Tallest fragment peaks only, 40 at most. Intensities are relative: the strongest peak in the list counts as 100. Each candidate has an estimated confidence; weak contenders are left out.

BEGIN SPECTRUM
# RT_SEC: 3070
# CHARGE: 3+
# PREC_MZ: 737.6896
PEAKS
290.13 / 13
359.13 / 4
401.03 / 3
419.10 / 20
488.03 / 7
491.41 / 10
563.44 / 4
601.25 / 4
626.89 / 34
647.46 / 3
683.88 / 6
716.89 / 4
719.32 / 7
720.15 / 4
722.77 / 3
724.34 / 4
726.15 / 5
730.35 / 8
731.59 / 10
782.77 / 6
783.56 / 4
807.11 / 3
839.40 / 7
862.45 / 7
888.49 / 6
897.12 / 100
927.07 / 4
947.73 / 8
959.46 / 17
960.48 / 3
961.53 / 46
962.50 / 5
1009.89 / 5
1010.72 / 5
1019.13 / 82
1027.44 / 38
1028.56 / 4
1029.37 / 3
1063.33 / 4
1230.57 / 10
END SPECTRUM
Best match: [+229.1629]-EEIEASNIDNVVLDEDR with a sodium ion in place of a proton (+21.982 Da) (unlocalised) (prob. 0.90)
Protein: Transcription elongation factor SPT5 (SUPT5H, O00267) | Location: 103-119 | Protein's organism: Homo sapiens | Precursor neutral mass: 2210.047 Da
Ions assigned:
mz,ion
897.12,b14++
1019.13,b16++
961.53,b15++
626.89,b9++
419.10,y3
959.46,y8
290.13,y2
731.59,p-H2O+++
730.35,b4
839.40,b13++
862.45,y15++
683.88,b10++
888.49,b6
927.07,y16++
601.25,b3
359.13,b1
724.34,b11-H2O++
960.48,y8 M+1

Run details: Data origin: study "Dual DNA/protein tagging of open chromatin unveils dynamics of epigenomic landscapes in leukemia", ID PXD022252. Origin (species): Homo sapiens. Sample details: material: nuclear lysate; extract: streptavidin enrichment of biotin-tagged chromatin proteins. Proteins were digested with trypsin. Spectra from LTQ Orbitrap, fragmentation method CID. MS2 resolution: low (0.5 m/z tolerance).